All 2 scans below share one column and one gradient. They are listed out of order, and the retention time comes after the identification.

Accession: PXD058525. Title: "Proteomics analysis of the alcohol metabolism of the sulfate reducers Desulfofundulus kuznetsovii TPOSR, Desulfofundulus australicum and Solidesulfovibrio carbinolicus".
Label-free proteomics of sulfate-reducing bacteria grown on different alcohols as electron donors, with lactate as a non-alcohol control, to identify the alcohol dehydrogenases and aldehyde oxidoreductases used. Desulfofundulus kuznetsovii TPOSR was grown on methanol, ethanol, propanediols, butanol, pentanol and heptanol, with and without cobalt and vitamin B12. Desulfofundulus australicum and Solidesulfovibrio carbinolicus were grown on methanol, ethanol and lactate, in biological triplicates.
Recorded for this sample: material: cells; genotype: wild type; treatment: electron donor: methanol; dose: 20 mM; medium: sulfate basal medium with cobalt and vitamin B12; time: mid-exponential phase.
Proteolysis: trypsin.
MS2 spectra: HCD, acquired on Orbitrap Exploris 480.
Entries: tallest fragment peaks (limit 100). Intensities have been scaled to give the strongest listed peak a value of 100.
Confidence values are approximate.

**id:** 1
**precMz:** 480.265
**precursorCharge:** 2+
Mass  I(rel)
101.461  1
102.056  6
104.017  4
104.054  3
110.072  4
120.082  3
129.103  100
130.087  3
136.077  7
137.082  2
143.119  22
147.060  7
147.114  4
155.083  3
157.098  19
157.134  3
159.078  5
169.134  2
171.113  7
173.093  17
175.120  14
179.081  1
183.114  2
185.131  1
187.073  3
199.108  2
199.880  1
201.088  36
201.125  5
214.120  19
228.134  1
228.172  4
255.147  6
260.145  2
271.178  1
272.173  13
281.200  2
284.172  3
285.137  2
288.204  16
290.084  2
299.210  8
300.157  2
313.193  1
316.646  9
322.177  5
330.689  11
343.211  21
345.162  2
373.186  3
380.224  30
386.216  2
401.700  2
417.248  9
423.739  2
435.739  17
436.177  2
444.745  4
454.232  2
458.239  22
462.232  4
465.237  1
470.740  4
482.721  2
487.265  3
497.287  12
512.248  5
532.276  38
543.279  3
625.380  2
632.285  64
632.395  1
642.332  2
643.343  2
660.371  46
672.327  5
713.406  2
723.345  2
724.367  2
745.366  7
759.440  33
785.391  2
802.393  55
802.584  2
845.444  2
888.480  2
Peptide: AEVKDEIR
ID confidence: 0.99
Marked peaks: [(102.06, "E immonium"), (173.09, "a2"), (175.12, "y1"), (201.09, "b2"), (271.18, "y2-17"), (288.20, "y2"), (300.16, "b3"), (322.18, "y5-17^2+"), (330.69, "y5^2+"), (380.22, "y6^2+"), (417.25, "y3"), (435.74, "y7-18^2+"), (444.75, "y7^2+"), (532.28, "y4"), (543.28, "b5"), (643.34, "y5-17"), (660.37, "y5"), (672.33, "b6"), (759.44, "y6"), (888.48, "y7")]
Retention time: 16.4 min

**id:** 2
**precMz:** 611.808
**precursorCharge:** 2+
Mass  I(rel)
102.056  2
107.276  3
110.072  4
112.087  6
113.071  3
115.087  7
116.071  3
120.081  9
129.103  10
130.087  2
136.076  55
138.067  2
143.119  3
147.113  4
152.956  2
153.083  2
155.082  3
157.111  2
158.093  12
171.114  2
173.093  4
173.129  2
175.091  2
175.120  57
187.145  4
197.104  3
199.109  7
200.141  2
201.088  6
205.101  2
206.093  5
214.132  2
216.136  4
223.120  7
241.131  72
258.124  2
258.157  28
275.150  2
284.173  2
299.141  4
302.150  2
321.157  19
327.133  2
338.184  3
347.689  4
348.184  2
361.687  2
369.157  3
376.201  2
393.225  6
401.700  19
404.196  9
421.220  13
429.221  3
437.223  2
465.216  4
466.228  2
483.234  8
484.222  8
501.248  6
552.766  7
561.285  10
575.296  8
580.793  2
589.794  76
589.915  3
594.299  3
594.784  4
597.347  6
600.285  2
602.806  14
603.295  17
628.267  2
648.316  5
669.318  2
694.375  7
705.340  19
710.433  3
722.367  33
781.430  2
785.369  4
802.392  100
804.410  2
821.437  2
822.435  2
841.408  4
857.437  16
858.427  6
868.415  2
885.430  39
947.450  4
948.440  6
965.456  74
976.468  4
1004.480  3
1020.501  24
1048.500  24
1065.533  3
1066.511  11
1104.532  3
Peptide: TRYPGFYYR
ID confidence: 0.99
Marked peaks: [(112.09, "R-17 immonium"), (120.08, "F immonium"), (136.08, "Y immonium"), (155.08, "int PG"), (157.11, "y1-18"), (158.09, "y1-17"), (175.12, "y1"), (241.13, "b2-17"), (258.16, "b2"), (299.14, "int YY-28"), (302.15, "int PGF"), (321.16, "y2-17"), (327.13, "int YY"), (338.18, "y2"), (361.69, "b6^2+"), (393.23, "a3"), (401.70, "y6^2+"), (404.20, "b3-17"), (421.22, "b3"), (465.22, "int YPGF"), (483.23, "y7^2+"), (484.22, "y3-17"), (501.25, "y3"), (552.77, "y8-17^2+"), (561.29, "y8^2+"), (575.30, "b5"), (602.81, "precursor-18^2+"), (603.30, "precursor-17^2+"), (648.32, "y4"), (694.38, "a6"), (705.34, "y5"), (722.37, "b6"), (785.37, "y6-17"), (802.39, "y6"), (857.44, "a7"), (885.43, "b7"), (965.46, "y7"), (1020.50, "a8"), (1048.50, "b8"), (1104.53, "y8-17")]
Retention time: 23.9 min